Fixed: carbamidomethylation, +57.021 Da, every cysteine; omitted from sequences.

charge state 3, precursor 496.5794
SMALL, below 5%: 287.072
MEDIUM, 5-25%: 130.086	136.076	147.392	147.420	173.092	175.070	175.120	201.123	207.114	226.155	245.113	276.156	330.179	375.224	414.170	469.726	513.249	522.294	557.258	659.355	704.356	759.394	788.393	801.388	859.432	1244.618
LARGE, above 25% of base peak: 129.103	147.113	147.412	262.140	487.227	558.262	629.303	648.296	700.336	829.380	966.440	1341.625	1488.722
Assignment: RSQDAAAEHFLN(+0.98)K (high)
Modifications: deamidation on N12
Explained intensity: 72%
Protein: Atlastin-like isoform X1 (LOC113501762, A0A7E5WDP5)
Taxon: Trichoplusia ni
Measured neutral mass: 1486.716 Da
Stretches of unproven order: R1-D4
Assigned peaks: 129.103 -> y1-H2O, 130.086 -> y1-NH3, 147.113 -> y1, 245.113 -> y2-NH3, 262.140 -> y2, 330.179 -> y5++, 375.224 -> y3, 487.227 -> b4, 513.249 -> int HFLN(+0.98), 522.294 -> y4, 557.258 -> b10++, 558.262 -> b5, 629.303 -> b6, 659.355 -> y5, 700.336 -> b7, 788.393 -> y6, 801.388 -> a8, 829.380 -> b8, 859.432 -> y7, 966.440 -> b9, 1341.625 -> b12

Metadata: Species listed for the study: Spodoptera frugiperda and Trichoplusia ni. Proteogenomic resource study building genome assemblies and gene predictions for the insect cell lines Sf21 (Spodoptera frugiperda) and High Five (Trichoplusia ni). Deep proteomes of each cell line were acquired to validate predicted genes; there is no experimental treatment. Conditions of this sample: strain: High Five; material: cells; extract: tryptic peptides, high pH reversed-phase prefractionated; method: MaxQuant Andromeda peak list, HCD FTMS. Proteins were subjected to digestion with trypsin. Processing: isotope clusters collapsed and converted to charge 1; other peaks left as measured.